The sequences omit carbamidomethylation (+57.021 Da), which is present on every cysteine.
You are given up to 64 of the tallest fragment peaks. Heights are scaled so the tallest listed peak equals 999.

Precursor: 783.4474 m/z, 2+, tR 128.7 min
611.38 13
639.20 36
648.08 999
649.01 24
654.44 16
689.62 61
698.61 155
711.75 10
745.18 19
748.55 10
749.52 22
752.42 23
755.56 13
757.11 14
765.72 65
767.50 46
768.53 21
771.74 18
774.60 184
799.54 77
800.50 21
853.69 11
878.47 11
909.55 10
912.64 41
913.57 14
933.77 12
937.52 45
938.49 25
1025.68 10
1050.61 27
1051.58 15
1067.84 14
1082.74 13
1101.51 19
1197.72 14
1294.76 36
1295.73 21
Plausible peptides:
* GLTPN[Deamidated]GLLPLGALSGGK | probable, 90%
PTMs: deamidation on N5 | Molecular formula: C70H120N18O22 | Theoretical neutral mass: 1564.8825 Da | Precursor mass error: -1.4 ppm | Intensity explained: 78% | Cleavages seen: 4 of 16 | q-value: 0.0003
Fragment ions:
648.08 y14++
689.62 y15-H2O++
698.61 y15++
749.52 b8-H2O
767.50 b8
768.53 b8 isotope
774.60 parent-H2O++
799.54 y9
800.50 y9 isotope
912.64 y10
913.57 y10 isotope
1294.76 y14
1295.73 y14 isotope

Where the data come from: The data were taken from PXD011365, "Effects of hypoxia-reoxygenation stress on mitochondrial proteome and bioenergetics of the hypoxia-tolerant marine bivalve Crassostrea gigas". Sampled organism(s): Magallana gigas. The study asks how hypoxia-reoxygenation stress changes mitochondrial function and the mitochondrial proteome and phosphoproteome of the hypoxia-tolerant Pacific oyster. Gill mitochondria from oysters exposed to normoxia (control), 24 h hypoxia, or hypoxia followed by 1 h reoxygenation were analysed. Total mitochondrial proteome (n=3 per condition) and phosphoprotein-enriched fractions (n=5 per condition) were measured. Experimental condition: material: gill mitochondria; extract: phosphoprotein-enriched mitochondrial proteins. The proteins had been digested by trypsin. How were the ions fragmented? By CID. Fragment m/z values are accurate only to about 0.5.